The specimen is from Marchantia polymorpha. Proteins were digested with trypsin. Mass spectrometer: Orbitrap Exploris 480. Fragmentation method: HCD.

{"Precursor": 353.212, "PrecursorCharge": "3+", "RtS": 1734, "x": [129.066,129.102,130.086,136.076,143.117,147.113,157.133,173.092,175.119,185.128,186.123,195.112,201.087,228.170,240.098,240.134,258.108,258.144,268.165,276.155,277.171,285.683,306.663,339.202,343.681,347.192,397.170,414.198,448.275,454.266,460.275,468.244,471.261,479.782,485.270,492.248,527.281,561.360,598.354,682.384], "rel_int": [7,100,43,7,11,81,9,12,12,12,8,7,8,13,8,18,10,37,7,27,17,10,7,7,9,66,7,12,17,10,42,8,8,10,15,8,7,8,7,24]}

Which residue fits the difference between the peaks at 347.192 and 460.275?
The residue matching the gap of 113.083 is leucine or isoleucine (L/I), residue mass 113.084.

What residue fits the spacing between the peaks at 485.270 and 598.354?
Observed difference: 113.084. Matching residue: leucine or isoleucine (L/I). Residue mass: 113.084.

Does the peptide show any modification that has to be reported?
No reportable modification.

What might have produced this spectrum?
1. VKEQILAEK, probability 0.99

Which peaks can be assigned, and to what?
129.102 [y1-H2O], 130.086 [y1-NH3], 147.113 [y1], 157.133 [internal LA-CO], 173.092 [internal AE-CO], 185.128 [internal LA], 201.087 [internal AE], 228.170 [b2], 240.098 [internal EQ-H2O], 258.108 [internal EQ], 258.144 [y2-H2O], 276.155 [y2], 339.202 [b3-H2O], 347.192 [y3], 460.275 [y4], 468.244 [b4-NH3], 479.782 [y8++], 485.270 [b4], 598.354 [b5]